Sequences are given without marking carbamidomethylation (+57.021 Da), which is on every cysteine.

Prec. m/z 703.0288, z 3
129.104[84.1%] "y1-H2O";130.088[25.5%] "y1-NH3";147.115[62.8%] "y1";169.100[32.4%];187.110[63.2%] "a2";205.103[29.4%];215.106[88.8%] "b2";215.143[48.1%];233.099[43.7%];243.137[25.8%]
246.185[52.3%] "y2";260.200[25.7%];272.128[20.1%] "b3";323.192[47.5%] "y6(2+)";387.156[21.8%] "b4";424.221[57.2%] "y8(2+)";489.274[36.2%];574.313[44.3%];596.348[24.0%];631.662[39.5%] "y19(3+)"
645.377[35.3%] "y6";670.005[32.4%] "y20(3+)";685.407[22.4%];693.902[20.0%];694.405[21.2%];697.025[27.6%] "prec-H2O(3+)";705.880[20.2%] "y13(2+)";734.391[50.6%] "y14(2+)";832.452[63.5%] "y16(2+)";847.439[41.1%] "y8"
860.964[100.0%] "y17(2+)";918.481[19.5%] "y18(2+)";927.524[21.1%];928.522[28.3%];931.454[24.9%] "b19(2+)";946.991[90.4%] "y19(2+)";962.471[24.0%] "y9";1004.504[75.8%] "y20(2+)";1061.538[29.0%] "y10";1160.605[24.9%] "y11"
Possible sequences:
1. VDGDGPVGHIVVDSN(deam)GRGEVK 99%
PTMs: deamidation on N15
Calculated monoisotopic mass: 2106.0342 Da
Share of listed intensity explained: 74%
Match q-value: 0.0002
Protein's organism: Carnobacterium divergens
Measured neutral mass: 2106.065 Da
Order taken from the database: P6-V7, H9-I10, S14-N15, G16-E19

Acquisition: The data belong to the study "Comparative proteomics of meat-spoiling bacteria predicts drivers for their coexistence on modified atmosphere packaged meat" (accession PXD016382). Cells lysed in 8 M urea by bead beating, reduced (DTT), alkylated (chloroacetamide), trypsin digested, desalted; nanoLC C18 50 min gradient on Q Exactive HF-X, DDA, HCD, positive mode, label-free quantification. Recorded for this sample: material: bacterial cells; medium: meat simulation medium; time: exponential growth phase. Proteins were subjected to digestion with trypsin. Acquisition details: instrument Q Exactive HF-X, fragmentation HCD.